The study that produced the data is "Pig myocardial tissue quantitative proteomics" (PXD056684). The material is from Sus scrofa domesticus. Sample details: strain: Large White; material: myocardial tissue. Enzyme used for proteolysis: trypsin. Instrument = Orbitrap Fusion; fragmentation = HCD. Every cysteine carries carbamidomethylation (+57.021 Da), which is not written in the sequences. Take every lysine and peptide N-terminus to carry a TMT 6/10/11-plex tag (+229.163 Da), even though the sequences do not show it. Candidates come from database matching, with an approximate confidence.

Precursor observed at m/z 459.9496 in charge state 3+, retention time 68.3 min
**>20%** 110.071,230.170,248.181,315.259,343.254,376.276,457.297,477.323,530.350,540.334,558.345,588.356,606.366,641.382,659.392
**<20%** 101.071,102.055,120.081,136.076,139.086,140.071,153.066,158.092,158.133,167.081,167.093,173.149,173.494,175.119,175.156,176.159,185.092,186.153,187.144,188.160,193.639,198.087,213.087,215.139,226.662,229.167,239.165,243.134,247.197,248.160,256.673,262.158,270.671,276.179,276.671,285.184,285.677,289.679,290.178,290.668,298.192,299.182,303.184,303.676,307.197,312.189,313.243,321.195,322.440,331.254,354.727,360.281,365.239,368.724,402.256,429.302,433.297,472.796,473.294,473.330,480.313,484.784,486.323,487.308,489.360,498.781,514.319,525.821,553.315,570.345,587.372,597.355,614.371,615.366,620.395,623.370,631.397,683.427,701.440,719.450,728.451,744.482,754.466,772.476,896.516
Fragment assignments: 376.276 is y1 +K, 477.323 is y2 +T, 239.165 is y2++, 606.366 is y3 +E, 719.450 is y4 +L, 343.254 is b1 +I, 457.297 is b2 +N, 558.345 is b3 +T, 659.392 is b4 +T, 772.476 is b5 +L, 588.356 is y3-H2O, 701.440 is y4-H2O, 540.334 is b3-H2O, 641.382 is b4-H2O, 754.466 is b5-H2O, 315.259 is a1, 429.302 is a2, 530.350 is a3, 631.397 is a4, 744.482 is a5, 187.144 is internal-TL-CO, 215.139 is internal-TL, 243.134 is internal-LE, 102.055 is imm E, 230.170 is intact tag
Sequences that fit:
#1 INTTLETK (99%)
Modifications: only the fixed ones; Calculated monoisotopic mass: 1376.8281 Da; Share of listed intensity explained: 59%; Backbone bonds with an ion: 7 of 7; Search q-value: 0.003; Measured neutral mass: 1376.827 Da; Stretches of unproven order: none